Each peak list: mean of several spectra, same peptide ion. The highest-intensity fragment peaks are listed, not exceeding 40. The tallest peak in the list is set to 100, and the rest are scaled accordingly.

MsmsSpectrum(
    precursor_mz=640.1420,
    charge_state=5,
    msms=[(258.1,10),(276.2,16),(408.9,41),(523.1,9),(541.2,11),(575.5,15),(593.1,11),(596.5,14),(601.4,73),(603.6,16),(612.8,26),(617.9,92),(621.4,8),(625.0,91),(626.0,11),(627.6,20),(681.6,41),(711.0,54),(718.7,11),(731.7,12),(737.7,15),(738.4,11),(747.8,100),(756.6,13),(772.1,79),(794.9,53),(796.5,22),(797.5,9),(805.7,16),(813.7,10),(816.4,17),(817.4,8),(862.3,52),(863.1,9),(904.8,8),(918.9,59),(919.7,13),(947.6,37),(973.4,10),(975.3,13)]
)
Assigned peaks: 258.1 (y2-H2O); 276.2 (y2); 408.9 (y7^2); 523.1 (y9^2); 596.5 (y10^2); 612.8 (b16^3); 625.0 (y11^2); 681.6 (b6 or y12^2); 718.7 (b19^3); 794.9 (y14^2 or b21^3); 796.5 (b7); 797.5 (b7 13C); 805.7 (b14^2); 816.4 (y7); 817.4 (y7 13C); 862.3 (b15^2); 918.9 (b16^2); 947.6 (y25^3); 975.3 (b17^2)
Best hit: LPFPIIDDKDRDLAILLGM[+15.9949]LDPAEKDEK (prob. 90%)
PTMs: oxidation on M19; Formula: C143H234N34O46S; Calculated monoisotopic mass: 3195.6737 Da; Organism: Rattus norvegicus

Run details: Sample source (organism): Rattus norvegicus. The experiment used CID for fragmentation. Expect fragment mass errors of up to 0.5 m/z.